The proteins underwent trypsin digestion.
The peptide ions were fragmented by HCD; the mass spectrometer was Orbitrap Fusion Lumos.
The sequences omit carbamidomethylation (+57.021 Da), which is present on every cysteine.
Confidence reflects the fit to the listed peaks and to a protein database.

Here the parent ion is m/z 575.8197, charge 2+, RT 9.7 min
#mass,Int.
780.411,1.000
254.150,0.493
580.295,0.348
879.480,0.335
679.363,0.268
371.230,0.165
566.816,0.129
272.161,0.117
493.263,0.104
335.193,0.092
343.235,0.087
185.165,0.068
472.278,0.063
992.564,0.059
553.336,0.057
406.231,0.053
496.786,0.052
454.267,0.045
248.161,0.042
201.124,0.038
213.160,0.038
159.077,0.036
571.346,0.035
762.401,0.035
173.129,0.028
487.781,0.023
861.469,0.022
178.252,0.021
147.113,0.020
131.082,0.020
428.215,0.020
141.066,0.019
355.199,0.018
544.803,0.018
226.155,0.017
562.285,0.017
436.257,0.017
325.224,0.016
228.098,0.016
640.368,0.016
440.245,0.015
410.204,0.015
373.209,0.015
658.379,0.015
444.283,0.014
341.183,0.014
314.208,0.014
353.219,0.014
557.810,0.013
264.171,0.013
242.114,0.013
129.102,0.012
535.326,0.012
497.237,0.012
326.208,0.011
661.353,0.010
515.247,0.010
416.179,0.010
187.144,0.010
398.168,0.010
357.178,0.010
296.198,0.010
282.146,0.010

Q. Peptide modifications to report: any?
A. Modifications to report: none.

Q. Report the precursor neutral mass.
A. 1149.625 Da, which is the difference m/z − 1.00728 multiplied by 2.

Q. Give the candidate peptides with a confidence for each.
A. GTLVTVSSASTK (confident)

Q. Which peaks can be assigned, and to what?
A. 147.113 (y(1)); 248.161 (y(2)); 335.193 (y(3)); 406.231 (y(4)); 493.263 (y(5)); 580.295 (y(6)); 679.363 (y(7)); 780.411 (y(8)); 879.480 (y(9)); 440.245 (y(9)++); 992.564 (y(10)); 496.786 (y(10)++); 159.077 (b(2)); 272.161 (b(3)); 371.230 (b(4)); 472.278 (b(5)); 571.346 (b(6)); 658.379 (b(7)); 129.102 (y(1)-H2O); 562.285 (y(6)-H2O); 661.353 (y(7)-H2O); 762.401 (y(8)-H2O); 861.469 (y(9)-H2O); 487.781 (y(10)-H2O++); 141.066 (b(2)-H2O); 254.150 (b(3)-H2O); 353.219 (b(4)-H2O); 454.267 (b(5)-H2O); 553.336 (b(6)-H2O); 640.368 (b(7)-H2O); 131.082 (a(2)); 343.235 (a(4)); 444.283 (a(5)); 566.816 (prec-H2O++); 173.129 (internal VT-CO); 185.165 (internal LV-CO); 201.124 (internal VT); 213.160 (internal LV); 296.198 (internal TLV-H2O); 314.208 (internal TLV)